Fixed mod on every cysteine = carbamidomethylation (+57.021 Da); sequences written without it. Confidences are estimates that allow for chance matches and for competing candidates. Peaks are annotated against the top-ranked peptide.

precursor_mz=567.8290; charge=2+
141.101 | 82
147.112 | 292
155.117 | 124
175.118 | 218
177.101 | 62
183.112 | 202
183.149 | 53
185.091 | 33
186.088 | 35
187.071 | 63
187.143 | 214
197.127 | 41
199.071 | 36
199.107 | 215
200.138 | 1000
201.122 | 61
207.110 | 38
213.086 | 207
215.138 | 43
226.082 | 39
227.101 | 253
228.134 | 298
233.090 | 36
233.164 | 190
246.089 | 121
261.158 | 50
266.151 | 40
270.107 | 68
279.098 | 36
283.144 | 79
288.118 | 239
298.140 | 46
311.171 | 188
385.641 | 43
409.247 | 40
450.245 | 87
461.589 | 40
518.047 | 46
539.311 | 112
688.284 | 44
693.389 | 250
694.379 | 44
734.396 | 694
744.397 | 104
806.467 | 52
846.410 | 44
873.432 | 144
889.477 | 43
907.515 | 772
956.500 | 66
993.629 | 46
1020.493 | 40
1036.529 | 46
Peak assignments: 200.138 [a2+], 907.515 [y8+], 228.134 [b2+], 147.112 [y1+], 693.389 [y6+], 311.171 [b3-H2O+], 806.467 [y7+], 889.477 [b8+], 409.247 [y3+]
Sequence: NITLGVQYVK
Posterior probability: 99%
Alternative assignments: -
Modified residues: none | Formula: C52H87N13O15 | Monoisotopic mass: 1133.6445 Da | Mass error: -0.9 ppm | Backbone bonds with an ion: 6 of 9 | From protein: FAD-dependent oxidoreductase domain-containing protein 1 (CELE_M04B2.4, Q21504) | Residues the ladder does not order: N1-I2, G5-Q7

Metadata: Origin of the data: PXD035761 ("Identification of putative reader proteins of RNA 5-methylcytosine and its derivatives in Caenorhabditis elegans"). Sample: Caenorhabditis elegans. Sample conditions: material: whole worm lysate, RNA bait pulldown; time: gravid adult; medium: NGM plates with E. coli HB101. The peptides result from digestion with trypsin. The instrument used was Q Exactive. Charge deconvolution was applied to those fragments whose charge was readable.